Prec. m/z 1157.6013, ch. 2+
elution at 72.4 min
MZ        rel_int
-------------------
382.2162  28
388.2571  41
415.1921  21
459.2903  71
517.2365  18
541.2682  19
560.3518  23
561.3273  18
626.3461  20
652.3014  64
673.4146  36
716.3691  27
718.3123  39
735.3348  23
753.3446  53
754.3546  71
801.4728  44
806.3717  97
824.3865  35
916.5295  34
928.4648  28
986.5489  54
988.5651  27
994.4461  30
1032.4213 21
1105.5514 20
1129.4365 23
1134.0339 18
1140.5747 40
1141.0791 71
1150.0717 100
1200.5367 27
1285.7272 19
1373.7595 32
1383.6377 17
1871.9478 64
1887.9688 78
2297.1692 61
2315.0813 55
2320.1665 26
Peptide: QQAVNQTATSDALANQLTALQK
Match confidence: fairly confident, 90%
Other contenders: none in contention
Calculated monoisotopic mass: 2313.1925 Da; Precursor mass error: -1.9 ppm; Bond coverage: 8 of 21; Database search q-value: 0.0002; From protein: Protein HemX (hemX, P09127); Species: Escherichia coli; Observed mass: 2313.188 Da; Order not shown by the fragments: Q1-V4, Q6-S10, D11-L13, A14-N15, L17-T18, L20-K22
Matched peaks:
388.2571,y3
415.1921,int(NQTA)
459.2903,y4
541.2682,b5
652.3014,b6-NH3
673.4146,y6
753.3446,b7-NH3
801.4728,y7
824.3865,b8-NH3
986.5489,y9
1285.7272,y12
1887.9688,y18

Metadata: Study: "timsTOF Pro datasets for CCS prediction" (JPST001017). Origin (species): Escherichia coli. The sample: run type: fraction series; extract: tryptic digest, SCX StageTip fractionation; fraction: SCX fraction 2. The enzyme used for digestion was trypsin. For these measurements the instrument was timsTOF Pro.